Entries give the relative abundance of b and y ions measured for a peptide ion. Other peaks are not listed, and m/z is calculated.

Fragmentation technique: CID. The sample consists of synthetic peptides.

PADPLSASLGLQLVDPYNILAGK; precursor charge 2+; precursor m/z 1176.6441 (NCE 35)
381.1768 3 b4
388.2554 7 y4
494.2609 3 b5
501.3395 3 y5
581.2930 5 b6
601.8426 4 y11(2+)
615.3824 6 y6
652.3301 11 b7
665.8719 3 y12(2+)
722.4139 3 y13(2+)
739.3621 10 b8
778.4457 5 y7
807.4667 2 y15(2+)
850.9827 4 y16(2+)
852.4462 18 b9
875.4985 100 y8
886.5013 7 y17(2+)
909.4677 7 b10
930.0173 5 y18(2+)
986.5593 5 y19(2+)
990.5255 75 y9
1022.5517 23 b11
1035.0857 40 y20(2+)
1089.5939 28 y10
1092.5991 2 y21(2+)
1128.1177 9 y22(2+)
1150.6102 26 b12
1202.6780 30 y11
1263.6943 15 b13
1330.7366 29 y12
1362.7627 35 b14
1443.8206 15 y13
1477.7897 69 b15
1500.8420 52 y14
1574.8424 2 b16
1613.9261 19 y15
1700.9581 23 y16
1737.9058 4 b17
1771.9952 9 y17
1851.9487 4 b18
1859.0273 9 y18
1965.0327 6 b19

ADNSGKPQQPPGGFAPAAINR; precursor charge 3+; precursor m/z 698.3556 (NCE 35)
289.1619 1 y2
321.1901 5 y6(2+)
356.7086 1 y7(2+)
388.1463 1 b4
402.2459 1 y3
445.1678 1 b5
463.7200 3 b9(2+)
473.2831 2 y4
512.2463 3 b10(2+)
535.7907 2 y11(2+)
544.3202 2 y5
573.2627 4 b6
584.3171 100 y12(2+)
589.2834 2 b12(2+)
617.7942 3 b13(2+)
641.3729 35 y6
648.3464 2 y13(2+)
670.3155 2 b7
712.4100 8 y7
726.8469 15 b15(2+)
760.9020 14 y15(2+)
798.3741 3 b8
824.9495 2 y16(2+)
853.4603 10 y17(2+)
859.4785 5 y8
896.9763 3 y18(2+)
916.4999 4 y9
926.4326 53 b9
953.9977 1 y19(2+)
959.9739 2 b20(2+)
973.5214 2 y10
1070.5741 9 y11
1167.6270 3 y12
1452.6866 2 b15

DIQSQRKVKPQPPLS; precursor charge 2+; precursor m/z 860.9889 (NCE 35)
316.1867 7 y3
357.1768 2 b3
413.2395 100 y4
428.7354 3 b7(2+)
433.2607 1 y8(2+)
444.2089 1 b4
541.2980 2 y5
542.3171 2 b9(2+)
572.2675 3 b5
575.3588 2 y10(2+)
590.8435 6 b10(2+)
638.3508 25 y6
639.3881 8 y11(2+)
654.8727 29 b11(2+)
682.9041 4 y12(2+)
703.3992 15 b12(2+)
728.3686 10 b6
746.9333 18 y13(2+)
751.9255 14 b13(2+)
766.4457 28 y7
803.4754 81 y14(2+)
808.4676 88 b14(2+)
955.5320 27 b8
993.6091 8 y9
1083.6270 93 b9
1149.7102 3 y10
1180.6797 4 b10
1308.7383 87 b11
1364.8009 2 y12

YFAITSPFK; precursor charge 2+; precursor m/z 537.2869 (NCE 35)
311.1390 40 b2
382.1761 23 b3
391.2340 4 y3
455.7553 1 y8(2+)
478.2660 14 y4
495.2602 13 b4
579.3137 36 y5
596.3079 5 b5
683.3399 2 b6
692.3978 26 y6
763.4349 100 y7
910.5033 3 y8

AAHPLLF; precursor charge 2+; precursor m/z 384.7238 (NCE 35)
166.0863 58 y1
279.1703 11 y2
280.1404 8 b3
302.1843 4 b6(2+)
313.6867 1 y5(2+)
349.2052 2 y6(2+)
489.3072 5 y4
490.2773 14 b5
603.3613 100 b6

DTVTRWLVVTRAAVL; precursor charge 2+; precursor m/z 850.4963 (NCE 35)
529.3456 1 y5
573.2991 3 b5
630.3933 4 y6
642.4009 2 y11(2+)
664.3777 7 b11(2+)
692.9248 2 y12(2+)
699.8962 2 b12(2+)
729.4617 5 y7
735.4148 7 b13(2+)
742.4590 3 y13(2+)
759.3784 1 b6
784.9490 13 b14(2+)
792.9828 100 y14(2+)
828.5302 27 y8
872.4625 3 b7
941.6143 5 y9
971.5309 6 b8
1070.5994 5 b9
1127.6935 12 y10
1171.6470 1 b10

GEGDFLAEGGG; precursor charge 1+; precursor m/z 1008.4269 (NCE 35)
319.1248 1 y4
359.1198 4 b4
390.1619 5 y5
503.2460 13 y6
506.1881 2 b5
619.2722 29 b6
650.3144 10 y7
690.3093 47 b7
765.3414 2 y8
819.3519 100 b8
822.3629 10 y9
876.3734 36 b9
933.3948 32 b10

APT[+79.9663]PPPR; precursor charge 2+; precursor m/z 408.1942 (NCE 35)
169.0972 15 b2
175.1190 1 y1
233.6423 5 y4(2+)
272.1717 3 y2
324.1493 3 y5(2+)
350.1112 60 b3
369.2245 14 y3
372.6757 36 y6(2+)
466.2773 100 y4
647.2913 5 y5

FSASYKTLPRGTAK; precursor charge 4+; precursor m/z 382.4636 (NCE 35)
235.1077 2 b2
315.1901 2 y6(2+)
407.9032 4 y11(3+)
422.2560 5 y8(2+)
431.5822 34 y12(3+)
460.5929 100 y13(3+)
486.3035 2 y9(2+)
611.3511 2 y11(2+)

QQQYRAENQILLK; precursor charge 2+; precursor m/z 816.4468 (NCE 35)
257.1244 3 b2
260.1969 13 y2
373.2809 31 y3
385.1830 5 b3
388.1959 2 b6(2+)
452.7172 3 b7(2+)
486.3650 17 y4
509.7387 12 b8(2+)
542.8273 3 y9(2+)
548.2463 5 b4
573.7679 80 b9(2+)
614.4236 21 y5
624.3589 4 y10(2+)
630.3100 100 b10(2+)
686.8521 83 b11(2+)
688.3882 19 y11(2+)
704.3475 19 b5
728.4665 35 y6
743.3940 42 b12(2+)
752.4175 18 y12(2+)
775.3846 13 b6
857.5091 4 y7
904.4272 36 b7
928.5462 17 y8
1018.4701 20 b8
1084.6473 6 y9
1146.5287 26 b9
1247.7107 6 y10
1259.6127 73 b10
1372.6968 70 b11
1375.7692 8 y11
1485.7809 29 b12
1503.8278 5 y12

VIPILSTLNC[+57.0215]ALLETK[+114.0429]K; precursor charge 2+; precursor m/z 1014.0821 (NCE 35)
389.2507 2 y2
423.2966 3 b4
490.2984 10 y3
536.3807 6 b5
538.7921 1 y8(2+)
595.8135 2 y9(2+)
619.3409 14 y4
623.4127 2 b6
652.3556 5 y10(2+)
702.8794 2 y11(2+)
724.4603 5 b7
732.4250 10 y5
746.3954 3 y12(2+)
802.9374 10 y13(2+)
837.5444 7 b8
845.5091 6 y6
859.4795 1 y14(2+)
908.0059 100 y15(2+)
916.5462 7 y7
941.0294 3 b16(2+)
951.5873 14 b9
964.5479 7 y16(2+)
1076.5769 9 y8
1111.6180 1 b10
1182.6552 5 b11
1190.6198 29 y9
1295.7391 6 b12
1303.7039 10 y10
1404.7516 9 y11
1408.8232 5 b13
1491.7836 18 y12
1537.8658 2 b14
1604.8677 3 y13
1638.9135 1 b15
1815.0044 2 y15